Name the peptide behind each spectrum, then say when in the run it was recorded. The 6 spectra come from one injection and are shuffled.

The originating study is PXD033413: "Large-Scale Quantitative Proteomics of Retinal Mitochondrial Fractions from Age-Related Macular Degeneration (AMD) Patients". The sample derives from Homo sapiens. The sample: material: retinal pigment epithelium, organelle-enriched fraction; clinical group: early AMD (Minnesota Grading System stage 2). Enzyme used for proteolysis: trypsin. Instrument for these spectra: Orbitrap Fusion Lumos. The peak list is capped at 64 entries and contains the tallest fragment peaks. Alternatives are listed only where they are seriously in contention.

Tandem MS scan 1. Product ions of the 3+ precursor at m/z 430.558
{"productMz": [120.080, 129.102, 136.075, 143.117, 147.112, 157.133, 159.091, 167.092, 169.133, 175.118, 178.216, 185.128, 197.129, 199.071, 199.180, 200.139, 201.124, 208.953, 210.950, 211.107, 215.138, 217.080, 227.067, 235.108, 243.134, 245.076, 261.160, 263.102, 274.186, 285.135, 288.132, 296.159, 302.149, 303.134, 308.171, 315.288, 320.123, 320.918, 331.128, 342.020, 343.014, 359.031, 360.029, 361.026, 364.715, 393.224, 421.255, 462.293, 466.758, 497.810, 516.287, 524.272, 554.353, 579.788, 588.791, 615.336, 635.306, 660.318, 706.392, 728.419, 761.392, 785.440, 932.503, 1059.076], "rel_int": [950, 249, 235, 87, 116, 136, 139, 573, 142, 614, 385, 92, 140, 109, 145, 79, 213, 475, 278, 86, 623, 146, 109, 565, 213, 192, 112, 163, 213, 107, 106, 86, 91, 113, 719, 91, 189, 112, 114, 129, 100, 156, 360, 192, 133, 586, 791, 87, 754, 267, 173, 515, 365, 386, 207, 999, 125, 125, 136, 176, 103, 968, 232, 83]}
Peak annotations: 175.118 (y_1); 274.186 (y_2); 421.255 (y_3); 615.336 (y_4); 308.171 (y_4++); 728.419 (y_5); 364.715 (y_5++); 785.440 (y_6); 393.224 (y_6++); 932.503 (y_7); 466.758 (y_7++); 524.272 (y_8++); 588.791 (y_9++); 243.134 (b_2); 579.788 (y_9-H2O++); 215.138 (a_2); 217.080 (int(ED-CO)); 227.067 (int(ED-H2O)); 235.108 (int(DF-CO)); 245.076 (int(ED)); 263.102 (int(DF)); 320.123 (int(DFG)); 120.080 (immonium F)
What it could be:
1. IEDFGLH(cam)FVR 90%
Retention time: 77.9 min

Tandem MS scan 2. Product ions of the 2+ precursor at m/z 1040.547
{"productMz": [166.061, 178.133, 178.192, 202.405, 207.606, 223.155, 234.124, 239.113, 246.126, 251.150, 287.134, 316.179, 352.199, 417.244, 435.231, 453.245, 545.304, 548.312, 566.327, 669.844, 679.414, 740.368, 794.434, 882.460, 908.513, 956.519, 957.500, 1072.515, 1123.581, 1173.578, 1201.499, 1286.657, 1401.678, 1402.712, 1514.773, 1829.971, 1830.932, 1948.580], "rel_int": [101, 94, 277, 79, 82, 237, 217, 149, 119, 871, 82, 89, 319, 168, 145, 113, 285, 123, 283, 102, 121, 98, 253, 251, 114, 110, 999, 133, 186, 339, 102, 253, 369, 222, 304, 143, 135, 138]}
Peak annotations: 417.244 (y_4); 545.304 (y_5); 957.500 (y_9); 1072.515 (y_10); 1173.578 (y_11); 1286.657 (y_12); 1401.678 (y_13); 1514.773 (y_14); 1829.971 (y_17); 251.150 (b_2); 352.199 (b_3); 453.245 (b_4); 566.327 (b_5); 679.414 (b_6); 794.434 (b_7); 1123.581 (b_10); 435.231 (b_4-H2O); 548.312 (b_5-H2O); 223.155 (a_2); 239.113 (int(HT))
What it could be:
1. LHTTLLDITDPQ(deam)SVQQAAK 90%
2. LHTTLLDITDPQSVQ(deam)QAAK 5%
The fragments leave the site open.
Retention time: 84.4 min

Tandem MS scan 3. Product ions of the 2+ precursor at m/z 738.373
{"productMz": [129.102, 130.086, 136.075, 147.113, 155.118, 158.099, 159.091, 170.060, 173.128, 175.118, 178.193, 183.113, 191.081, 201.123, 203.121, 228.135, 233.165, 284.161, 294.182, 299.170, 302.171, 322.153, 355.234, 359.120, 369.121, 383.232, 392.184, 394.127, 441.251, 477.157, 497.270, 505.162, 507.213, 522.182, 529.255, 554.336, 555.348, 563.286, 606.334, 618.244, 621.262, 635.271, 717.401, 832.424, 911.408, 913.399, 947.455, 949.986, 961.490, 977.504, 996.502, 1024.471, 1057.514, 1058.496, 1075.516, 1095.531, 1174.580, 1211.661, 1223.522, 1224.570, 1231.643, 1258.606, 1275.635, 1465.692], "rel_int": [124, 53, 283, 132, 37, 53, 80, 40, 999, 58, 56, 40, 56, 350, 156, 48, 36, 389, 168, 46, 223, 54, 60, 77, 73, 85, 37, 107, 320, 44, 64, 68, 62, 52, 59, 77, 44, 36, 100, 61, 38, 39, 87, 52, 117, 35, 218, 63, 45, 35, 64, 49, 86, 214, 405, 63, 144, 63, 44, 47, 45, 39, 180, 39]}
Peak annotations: 147.113 (y_1); 294.182 (y_2); 441.251 (y_3); 554.336 (y_4); 717.401 (y_5); 832.424 (y_6); 947.455 (y_7); 1075.516 (y_8); 1174.580 (y_9); 1275.635 (y_10); 201.123 (b_2); 302.171 (b_3); 129.102 (y_1-H2O); 130.086 (y_1-NH3); 1057.514 (y_8-H2O); 1058.496 (y_8-NH3); 529.255 (y_8-H2O++); 1258.606 (y_10-NH3); 183.113 (b_2-H2O); 284.161 (b_3-H2O); 383.232 (b_4-H2O); 173.128 (a_2); 228.135 (int(VQ)); 359.120 (int(QDD)); 392.184 (int(DYI)); 394.127 (int(DDY)); 507.213 (int(DDYI)); 522.182 (int(QDDY)); 136.075 (immonium Y)
What it could be:
1. SLTVQDDYIFFK 99%
Retention time: 111.0 min

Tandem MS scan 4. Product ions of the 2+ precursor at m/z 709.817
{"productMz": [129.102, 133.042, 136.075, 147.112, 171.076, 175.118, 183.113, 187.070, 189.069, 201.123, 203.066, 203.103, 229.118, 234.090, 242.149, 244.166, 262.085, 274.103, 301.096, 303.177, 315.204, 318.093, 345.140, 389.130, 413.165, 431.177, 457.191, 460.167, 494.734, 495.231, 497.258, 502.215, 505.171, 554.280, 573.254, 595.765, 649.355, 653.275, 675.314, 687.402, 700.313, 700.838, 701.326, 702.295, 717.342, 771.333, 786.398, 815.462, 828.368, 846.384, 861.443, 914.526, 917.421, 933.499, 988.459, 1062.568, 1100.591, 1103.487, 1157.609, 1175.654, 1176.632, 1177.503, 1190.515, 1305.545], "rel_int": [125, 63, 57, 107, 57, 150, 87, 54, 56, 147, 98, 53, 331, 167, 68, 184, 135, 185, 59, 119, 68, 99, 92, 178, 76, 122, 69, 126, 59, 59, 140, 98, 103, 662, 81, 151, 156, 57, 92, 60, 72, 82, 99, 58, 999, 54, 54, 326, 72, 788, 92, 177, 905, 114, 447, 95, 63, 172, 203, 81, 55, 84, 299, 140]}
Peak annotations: 175.118 (y_1); 303.177 (y_2); 497.258 (y_4); 554.280 (y_5); 717.342 (y_6); 846.384 (y_7); 917.421 (y_8); 988.459 (y_9); 494.734 (y_9++); 1103.487 (y_10); 1190.515 (y_11); 595.765 (y_11++); 1305.545 (y_12); 653.275 (y_12++); 229.118 (b_2); 431.177 (b_4); 502.215 (b_5); 573.254 (b_6); 702.295 (b_7); 700.313 (y_6-NH3); 828.368 (y_7-H2O); 413.165 (b_4-H2O); 201.123 (a_2); 187.070 (int(DA)); 203.066 (int(DS)); 274.103 (int(SDA)); 318.093 (int(DSD)); 345.140 (int(SDAA)); 389.130 (int(DSDA)); 136.075 (immonium Y)
What it could be:
1. LDSDAAEYGGHQR 99%
Retention time: 36.3 min

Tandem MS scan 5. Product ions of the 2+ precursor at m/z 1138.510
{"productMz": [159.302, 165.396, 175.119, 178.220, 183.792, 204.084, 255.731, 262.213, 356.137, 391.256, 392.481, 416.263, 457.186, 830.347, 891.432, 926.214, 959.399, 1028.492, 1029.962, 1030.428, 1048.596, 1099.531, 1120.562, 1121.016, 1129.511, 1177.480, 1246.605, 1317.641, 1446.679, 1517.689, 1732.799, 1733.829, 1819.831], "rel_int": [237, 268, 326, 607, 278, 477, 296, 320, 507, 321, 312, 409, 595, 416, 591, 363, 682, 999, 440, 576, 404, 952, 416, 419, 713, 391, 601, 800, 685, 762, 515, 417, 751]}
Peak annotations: 175.119 (y_1); 416.263 (y_3); 891.432 (y_7); 1028.492 (y_8); 1099.531 (y_9); 1246.605 (y_10); 1317.641 (y_11); 1446.679 (y_12); 1517.689 (y_13); 1732.799 (y_16); 1819.831 (y_17); 356.137 (b_3); 457.186 (b_4); 830.347 (b_9); 959.399 (b_10); 1030.428 (b_11); 1177.480 (b_12); 1129.511 (prec-H2O++)
What it could be:
1. MSHTSGSAAEAFAHTMQDLQR 99%
Retention time: 64.6 min

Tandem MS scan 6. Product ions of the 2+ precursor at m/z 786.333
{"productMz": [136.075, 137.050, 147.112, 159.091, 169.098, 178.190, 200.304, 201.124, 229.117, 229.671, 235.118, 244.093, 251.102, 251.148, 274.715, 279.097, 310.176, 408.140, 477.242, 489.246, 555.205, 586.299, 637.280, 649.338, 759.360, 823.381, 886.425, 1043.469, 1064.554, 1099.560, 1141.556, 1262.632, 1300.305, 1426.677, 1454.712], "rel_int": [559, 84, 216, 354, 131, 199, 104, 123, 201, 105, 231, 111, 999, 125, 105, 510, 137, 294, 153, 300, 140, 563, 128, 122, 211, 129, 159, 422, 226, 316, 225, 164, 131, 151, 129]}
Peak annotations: 489.246 (y_4); 586.299 (y_5); 886.425 (y_7); 279.097 (b_2); 408.140 (b_3); 555.205 (b_4); 251.102 (a_2); 235.118 (int(PH)); 251.148 (int(HL)); 136.075 (immonium Y); 159.091 (immonium W)
What it could be:
1. DYEFMWNPHLGY 99%
Retention time: 129.4 min